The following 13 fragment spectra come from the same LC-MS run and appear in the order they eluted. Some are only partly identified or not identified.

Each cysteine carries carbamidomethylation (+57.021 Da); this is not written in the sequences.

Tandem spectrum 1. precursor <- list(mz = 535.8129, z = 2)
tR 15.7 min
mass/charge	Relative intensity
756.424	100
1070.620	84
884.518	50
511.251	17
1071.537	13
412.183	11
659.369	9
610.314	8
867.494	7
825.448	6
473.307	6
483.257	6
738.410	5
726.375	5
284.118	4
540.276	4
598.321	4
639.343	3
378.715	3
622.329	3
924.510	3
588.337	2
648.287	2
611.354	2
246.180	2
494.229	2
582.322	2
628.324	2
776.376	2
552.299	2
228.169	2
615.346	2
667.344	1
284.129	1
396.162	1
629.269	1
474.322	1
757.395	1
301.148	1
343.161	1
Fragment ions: 246.18: y2 +VK, 473.31: y4 +QV, 588.34: y5 +D, 659.37: y6 +A, 756.42: y7 +P, 378.72: y7^2, 884.52: y8 +K, 598.32: b6, 726.38: b7 +Q, 825.45: b8 +V, 924.51: b9 +V, 228.17: y2-H2O, 738.41: y7-H2O, 867.49: y8-NH3, 1070.62: precursor, 343.16: internal DQV, 412.18: internal PADQ, 511.25: internal PADQV, 610.31: internal PADQVV
Plausible peptides:
  SVKPADQVVK: 99%
Protein's organism: Caulobacter vibrioides

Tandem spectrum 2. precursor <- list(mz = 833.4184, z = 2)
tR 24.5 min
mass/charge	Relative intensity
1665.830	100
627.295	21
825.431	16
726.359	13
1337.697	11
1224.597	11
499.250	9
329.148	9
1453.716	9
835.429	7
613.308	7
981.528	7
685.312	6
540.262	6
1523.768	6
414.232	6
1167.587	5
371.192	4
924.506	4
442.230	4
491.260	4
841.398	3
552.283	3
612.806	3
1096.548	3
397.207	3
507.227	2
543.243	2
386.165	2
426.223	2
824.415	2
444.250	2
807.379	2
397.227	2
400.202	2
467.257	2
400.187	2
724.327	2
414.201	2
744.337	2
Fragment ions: 426.22: y4, 540.26: y5 +N, 627.30: y6 +S, 726.36: y7 +V, 825.43: y8 +V, 924.51: y9 +V, 981.53: y10 +G, 491.26: y10^2, 1096.55: y11 +D, 1167.59: y12 +A, 1224.60: y13 +G, 612.81: y13^2, 1337.70: y14 +I, 1523.77: y16 +AD, 329.15: b4, 442.23: b5 +I, 499.25: b6 +G, 685.31: b8 +AD, 841.40: b10 +GV, 552.28: b7-H2O, 724.33: b9-H2O, 414.23: a5, 824.42: precursor-H2O^2, 1665.83: precursor, 371.19: internal AADI
Plausible peptides:
  AAADIGADGVVVSNHGGR: 99%
Protein's organism: Caulobacter vibrioides

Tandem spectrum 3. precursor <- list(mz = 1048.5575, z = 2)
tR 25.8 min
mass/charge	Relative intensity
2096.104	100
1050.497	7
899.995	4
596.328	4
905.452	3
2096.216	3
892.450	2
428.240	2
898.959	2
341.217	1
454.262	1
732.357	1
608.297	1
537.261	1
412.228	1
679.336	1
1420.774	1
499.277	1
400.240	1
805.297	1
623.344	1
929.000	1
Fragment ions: 341.22: y3 +PPK, 428.24: y4 +S, 499.28: y5 +A, 596.33: y6 +P, 900.00: y19^2, 537.26: b6, 608.30: b7 +A, 679.34: b8 +A, 905.45: b10 +PE
Plausible peptides:
  APEPAAAAPEPVKAAEPASPPK: 90%
Protein's organism: Caulobacter vibrioides

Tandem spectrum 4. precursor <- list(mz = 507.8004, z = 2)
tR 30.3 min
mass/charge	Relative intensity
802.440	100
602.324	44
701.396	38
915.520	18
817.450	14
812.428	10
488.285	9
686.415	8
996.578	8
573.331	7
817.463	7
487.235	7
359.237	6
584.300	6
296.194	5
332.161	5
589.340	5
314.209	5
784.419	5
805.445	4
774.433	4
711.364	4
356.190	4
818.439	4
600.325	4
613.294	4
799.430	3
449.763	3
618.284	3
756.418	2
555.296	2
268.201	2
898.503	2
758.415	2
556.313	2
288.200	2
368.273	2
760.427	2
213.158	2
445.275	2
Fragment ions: 288.20: y2 +LR, 359.24: y3 +A, 488.29: y4 +E, 602.32: y5 +N, 701.40: y6 +V, 802.44: y7 +T, 915.52: y8 +L, 213.16: b2 +VL, 314.21: b3 +T, 784.42: y7-H2O, 898.50: y8-NH3, 296.19: b3-H2O
Plausible peptides:
  VLTVNEALR: 99%
Protein's organism: Caulobacter vibrioides

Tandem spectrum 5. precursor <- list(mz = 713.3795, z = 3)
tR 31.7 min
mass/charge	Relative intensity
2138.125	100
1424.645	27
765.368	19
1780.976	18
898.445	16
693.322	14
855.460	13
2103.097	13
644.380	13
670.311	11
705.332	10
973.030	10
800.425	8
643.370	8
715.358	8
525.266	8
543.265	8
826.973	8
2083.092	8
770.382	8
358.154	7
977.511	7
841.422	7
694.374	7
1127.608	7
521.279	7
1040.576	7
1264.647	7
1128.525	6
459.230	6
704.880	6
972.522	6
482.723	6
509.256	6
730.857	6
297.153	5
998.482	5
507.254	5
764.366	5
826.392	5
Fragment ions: 643.37: y6, 855.46: y8 +PD, 1040.58: y10 +GK, 1127.61: y11 +S, 1780.98: y18, 972.52: y19^2 +Y, 694.37: y20^3 +H, 358.15: b3 +GHY, 770.38: b7, 841.42: b8 +A, 898.45: b9 +G, 2138.13: precursor, 973.03: y19^2 13C
Plausible peptides:
  GHYELAVAGLSGKPDPTAVQK: 90%
Protein's organism: Caulobacter vibrioides

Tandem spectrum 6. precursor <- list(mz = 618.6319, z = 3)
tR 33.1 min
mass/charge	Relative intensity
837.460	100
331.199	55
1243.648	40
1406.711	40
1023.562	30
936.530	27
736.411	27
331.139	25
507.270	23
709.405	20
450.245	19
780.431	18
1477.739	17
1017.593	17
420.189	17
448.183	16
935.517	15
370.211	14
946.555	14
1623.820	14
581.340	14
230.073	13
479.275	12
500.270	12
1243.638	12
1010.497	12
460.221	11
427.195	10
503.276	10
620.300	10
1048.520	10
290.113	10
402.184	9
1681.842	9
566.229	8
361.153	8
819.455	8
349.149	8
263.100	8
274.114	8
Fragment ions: 331.20: y3 +PSK, 581.34: y5 +LH, 709.41: y6 +Q, 780.43: y7 +A, 837.46: y8 +G, 936.53: y9 +V, 1023.56: y10 +S, 1243.64: y12 +GY, 1406.71: y13 +Y, 1477.74: y14 +A, 1681.84: y16 +GF, 448.18: b5, 450.25: y4-H2O, 819.46: y8-H2O, 503.28: y10-H2O^2, 420.19: a5, 370.21: internal GAQL
Plausible peptides:
  GDGFAYGYSVGAQLHPSK: 99%
Protein's organism: Caulobacter vibrioides

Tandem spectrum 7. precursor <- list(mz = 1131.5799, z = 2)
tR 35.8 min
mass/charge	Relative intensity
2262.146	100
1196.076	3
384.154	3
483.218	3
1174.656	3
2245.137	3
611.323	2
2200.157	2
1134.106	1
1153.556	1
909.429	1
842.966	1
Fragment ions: 384.15: b3 +GYY, 483.22: b4 +V, 611.32: b5 +K, 2262.15: precursor
Plausible peptides:
  GYYVKPTVFANVTNEM(+15.99)TIAK: 60%

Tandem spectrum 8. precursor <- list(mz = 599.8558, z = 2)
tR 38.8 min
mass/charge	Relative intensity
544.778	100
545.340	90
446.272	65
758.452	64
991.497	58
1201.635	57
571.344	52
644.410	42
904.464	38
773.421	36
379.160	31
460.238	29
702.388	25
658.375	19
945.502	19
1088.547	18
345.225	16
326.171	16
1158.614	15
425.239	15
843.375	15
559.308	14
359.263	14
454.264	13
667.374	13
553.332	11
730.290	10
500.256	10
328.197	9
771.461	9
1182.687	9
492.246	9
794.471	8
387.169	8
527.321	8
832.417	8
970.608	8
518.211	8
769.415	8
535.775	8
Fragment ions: 460.24: y4, 559.31: y5 +V, 658.38: y6 +V, 771.46: y7 +I
Plausible peptides:
  LSLNIVVPTDK: 90%
Protein's organism: Caulobacter vibrioides

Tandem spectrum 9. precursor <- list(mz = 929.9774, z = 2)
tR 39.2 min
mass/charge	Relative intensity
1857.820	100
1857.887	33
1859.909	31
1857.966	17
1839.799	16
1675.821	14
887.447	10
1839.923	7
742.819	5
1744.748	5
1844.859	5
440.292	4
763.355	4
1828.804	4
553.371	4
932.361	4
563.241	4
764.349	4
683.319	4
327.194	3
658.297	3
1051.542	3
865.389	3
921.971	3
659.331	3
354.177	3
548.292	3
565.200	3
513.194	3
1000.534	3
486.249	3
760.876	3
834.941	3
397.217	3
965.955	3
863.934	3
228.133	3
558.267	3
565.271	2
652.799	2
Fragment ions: 563.24: y5, 763.36: y7 +TV, 228.13: b2 +VQ, 440.29: b4 +VI, 553.37: b5 +L
Plausible peptides:
  VQVILNADGSVTVTDDGR: 90%
Protein's organism: Caulobacter vibrioides

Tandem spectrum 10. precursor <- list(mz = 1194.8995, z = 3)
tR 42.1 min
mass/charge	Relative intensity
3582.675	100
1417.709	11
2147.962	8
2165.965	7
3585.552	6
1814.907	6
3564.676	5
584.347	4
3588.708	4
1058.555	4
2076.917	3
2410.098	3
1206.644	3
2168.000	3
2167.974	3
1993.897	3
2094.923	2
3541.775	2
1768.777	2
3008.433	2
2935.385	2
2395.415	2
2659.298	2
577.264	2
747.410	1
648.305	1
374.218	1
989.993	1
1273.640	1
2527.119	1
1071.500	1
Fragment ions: 374.22: y4, 584.35: y6 +PL, 747.41: y7 +Y, 1058.56: y10 +PVD, 1417.71: y13 +PFD, 1814.91: y18, 2659.30: y25, 2935.39: y27 +FE, 577.26: b6, 648.31: b7 +A, 1768.78: b16, 1993.90: b19 +PGA, 2094.92: b20 +T, 2165.97: b21 +A, 2410.10: b23 +PF, 2076.92: b20-H2O, 2147.96: b21-H2O, 3582.68: precursor
Plausible peptides:
  EAYAAAAFEDRPPTDYPGATAPFDPVDYPLGAAR: 90%
Protein's organism: Caulobacter vibrioides

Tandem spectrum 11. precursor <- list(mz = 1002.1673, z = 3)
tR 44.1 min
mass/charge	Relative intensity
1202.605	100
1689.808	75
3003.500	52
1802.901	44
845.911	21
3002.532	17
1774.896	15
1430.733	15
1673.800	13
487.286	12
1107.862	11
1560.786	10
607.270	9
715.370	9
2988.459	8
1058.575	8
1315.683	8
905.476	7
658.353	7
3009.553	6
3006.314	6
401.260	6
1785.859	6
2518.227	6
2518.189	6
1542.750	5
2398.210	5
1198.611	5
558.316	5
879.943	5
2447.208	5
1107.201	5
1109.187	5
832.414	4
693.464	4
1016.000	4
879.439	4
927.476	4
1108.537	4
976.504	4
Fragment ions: 487.29: y5, 558.32: y6 +A, 905.48: y9 +FEA, 976.50: y10 +A, 1202.61: y12 +PE, 1315.68: y13 +L, 658.35: y13^2, 2398.21: y22, 607.27: b6, 832.41: b8 +KP, 1058.58: b10 +LL, 715.37: b13^2 +DQQ, 1560.79: b14 +M, 1689.81: b15 +E, 1802.90: b16 +L, 2447.21: b22, 2518.23: b23 +A, 927.48: b9-H2O, 1542.75: b14-H2O, 1785.86: b16-NH3, 1774.90: a16
Plausible peptides:
  SYDAGIKPLLDQQMELPEAFEAASGPVK: 90%
Protein's organism: Caulobacter vibrioides

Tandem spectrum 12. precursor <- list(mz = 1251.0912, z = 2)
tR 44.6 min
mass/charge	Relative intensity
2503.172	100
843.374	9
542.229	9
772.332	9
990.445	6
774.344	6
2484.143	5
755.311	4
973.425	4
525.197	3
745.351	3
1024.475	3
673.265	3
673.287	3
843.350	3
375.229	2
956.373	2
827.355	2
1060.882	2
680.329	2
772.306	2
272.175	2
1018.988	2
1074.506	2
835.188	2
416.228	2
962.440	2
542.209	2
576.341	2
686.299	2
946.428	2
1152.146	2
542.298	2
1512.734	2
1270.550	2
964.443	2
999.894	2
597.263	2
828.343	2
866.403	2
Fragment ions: 272.18: y2 +PR, 416.23: y4 +GS, 680.33: y6 +TY, 866.40: y7 +W, 1024.48: y9 +AS, 542.23: b5, 673.27: b6 +M, 772.33: b7 +V, 843.37: b8 +A, 990.45: b9 +F, 525.20: b5-NH3, 755.31: b7-NH3, 973.43: b9-NH3, 962.44: a9
Plausible peptides:
  NNQGQMVAFPAFATASWTYGSPR: 90%
Protein's organism: Caulobacter vibrioides

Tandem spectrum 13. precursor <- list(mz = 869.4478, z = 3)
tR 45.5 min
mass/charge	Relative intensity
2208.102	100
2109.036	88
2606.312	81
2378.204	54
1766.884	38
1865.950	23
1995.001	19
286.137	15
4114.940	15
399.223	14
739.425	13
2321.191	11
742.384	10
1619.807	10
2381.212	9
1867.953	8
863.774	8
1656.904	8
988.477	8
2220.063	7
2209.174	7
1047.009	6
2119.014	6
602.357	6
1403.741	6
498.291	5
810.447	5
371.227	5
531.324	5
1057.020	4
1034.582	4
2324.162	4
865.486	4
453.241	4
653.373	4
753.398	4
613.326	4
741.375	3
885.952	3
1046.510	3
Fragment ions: 531.32: y5, 602.36: y6 +A, 739.43: y7 +H, 810.45: y8 +A, 1403.74: y13, 1619.81: y15 +DT, 1766.88: y16 +F, 1865.95: y17 +V, 1995.00: y18 +E, 2109.04: y19 +N, 2208.10: y20 +V, 2321.19: y21 +L, 2378.20: y22 +G, 286.14: b3 +DIG, 399.22: b4 +L, 498.29: b5 +V, 741.38: b7 +NE, 1046.51: y19-NH3^2, 371.23: a4, 863.77: precursor-NH3^3, 2606.31: precursor, 1047.01: y19-NH3^2 13C
Plausible peptides:
  DIGLVNEVFDTHEEVVAHALATAR: 99%
Protein's organism: Caulobacter vibrioides

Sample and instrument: Taxon: Caulobacter vibrioides NA1000. Sample conditions: strain: NA1000; material: whole cells. The peptides come from proteins digested with trypsin. Instrument = timsTOF Pro.